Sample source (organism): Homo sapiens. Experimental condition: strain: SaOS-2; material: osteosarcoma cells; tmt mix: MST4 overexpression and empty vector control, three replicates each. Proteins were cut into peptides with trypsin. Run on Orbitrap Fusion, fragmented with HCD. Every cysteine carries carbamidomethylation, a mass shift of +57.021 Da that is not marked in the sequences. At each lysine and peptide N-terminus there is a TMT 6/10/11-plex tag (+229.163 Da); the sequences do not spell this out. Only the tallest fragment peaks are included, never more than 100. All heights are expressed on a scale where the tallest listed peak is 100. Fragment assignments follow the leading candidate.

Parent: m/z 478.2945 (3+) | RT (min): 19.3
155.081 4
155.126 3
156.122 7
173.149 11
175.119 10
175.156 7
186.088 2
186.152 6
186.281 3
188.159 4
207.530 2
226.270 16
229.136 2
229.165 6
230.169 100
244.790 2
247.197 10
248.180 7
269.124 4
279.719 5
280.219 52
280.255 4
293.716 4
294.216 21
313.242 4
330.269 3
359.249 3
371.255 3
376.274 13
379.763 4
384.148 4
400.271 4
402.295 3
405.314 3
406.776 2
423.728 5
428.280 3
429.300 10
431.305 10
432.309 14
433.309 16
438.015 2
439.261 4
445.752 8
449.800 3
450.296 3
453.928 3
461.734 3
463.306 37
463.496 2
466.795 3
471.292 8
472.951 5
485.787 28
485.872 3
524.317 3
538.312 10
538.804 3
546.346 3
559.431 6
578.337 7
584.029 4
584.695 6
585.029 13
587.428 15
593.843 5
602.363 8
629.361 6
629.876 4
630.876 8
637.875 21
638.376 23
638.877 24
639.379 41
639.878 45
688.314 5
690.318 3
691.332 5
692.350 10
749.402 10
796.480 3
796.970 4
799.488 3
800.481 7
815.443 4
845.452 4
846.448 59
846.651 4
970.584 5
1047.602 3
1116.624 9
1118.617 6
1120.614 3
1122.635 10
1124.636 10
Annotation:
| m/z | ion |
|---|---|
| 376.27 | y1 +K |
| 463.31 | y2 +S |
| 578.34 | y3 +D |
| 749.40 | y5 +GN |
| 846.45 | y6 +P |
| 423.73 | y6++ |
| 587.43 | b1 +K |
| 294.22 | b1++ |
| 371.26 | b3++ +PG |
| 428.28 | b4++ +N |
| 970.58 | b5 +D |
| 485.79 | b5++ |
| 359.25 | y1-NH3 |
| 559.43 | a1 |
| 269.12 | int. PGN |
| 384.15 | int. PGND |
| 230.17 | tag ion |
Potential peptides:
- KPGNDSK (99%)
Formula: C54[13C]12H112N13[15N]3O18; Theoretical neutral mass: 1431.8654 Da; Precursor mass error: -2.6 ppm; Share of listed intensity explained: 35%; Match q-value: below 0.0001; From protein: Histone-lysine N-methyltransferase 2D (KMT2D, O14686); Protein positions: 281-287; Protein's organism: Homo sapiens; Measured neutral mass: 1431.862 Da; Order not shown by the fragments: none